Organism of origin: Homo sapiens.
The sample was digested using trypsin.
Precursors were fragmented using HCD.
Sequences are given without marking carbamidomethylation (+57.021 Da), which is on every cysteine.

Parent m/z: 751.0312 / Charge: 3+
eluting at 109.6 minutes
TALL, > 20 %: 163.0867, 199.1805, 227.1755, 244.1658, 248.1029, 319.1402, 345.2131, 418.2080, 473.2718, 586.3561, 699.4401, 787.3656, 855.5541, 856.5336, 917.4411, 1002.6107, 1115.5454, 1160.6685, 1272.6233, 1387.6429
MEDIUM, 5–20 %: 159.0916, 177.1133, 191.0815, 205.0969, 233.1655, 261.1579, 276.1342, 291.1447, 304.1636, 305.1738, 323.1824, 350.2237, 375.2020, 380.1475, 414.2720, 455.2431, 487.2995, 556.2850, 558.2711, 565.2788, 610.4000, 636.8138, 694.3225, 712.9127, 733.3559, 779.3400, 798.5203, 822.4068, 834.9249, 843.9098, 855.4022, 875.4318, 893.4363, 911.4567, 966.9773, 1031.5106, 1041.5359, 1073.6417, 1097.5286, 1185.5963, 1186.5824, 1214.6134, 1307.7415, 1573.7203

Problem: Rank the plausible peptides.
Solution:
- [+43.0058]-FGAVFLWDSGSSVGEITGHNK (confident)

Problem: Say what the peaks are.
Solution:
- 261.16: y(2)
- 455.24: y(4)
- 556.29: y(5)
- 1041.54: y(10)
- 1185.60: y(12)
- 1272.62: y(13)
- 636.81: y(13)++
- 1387.64: y(14)
- 694.32: y(14)++
- 1573.72: y(15)
- 787.37: y(15)++
- 843.91: y(16)++
- 917.44: y(17)++
- 966.98: y(18)++
- 191.08: b(1)
- 248.10: b(2)
- 319.14: b(3)
- 418.21: b(4)
- 565.28: b(5)
- 163.09: a(1)
- 291.14: a(3)
- 375.20: internal GAVF
- 159.09: immonium W

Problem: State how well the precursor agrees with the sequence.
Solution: Computed m/z 751.0308, giving +0.5 ppm error.

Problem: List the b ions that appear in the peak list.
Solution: b1, b2, b3, b4 and b5.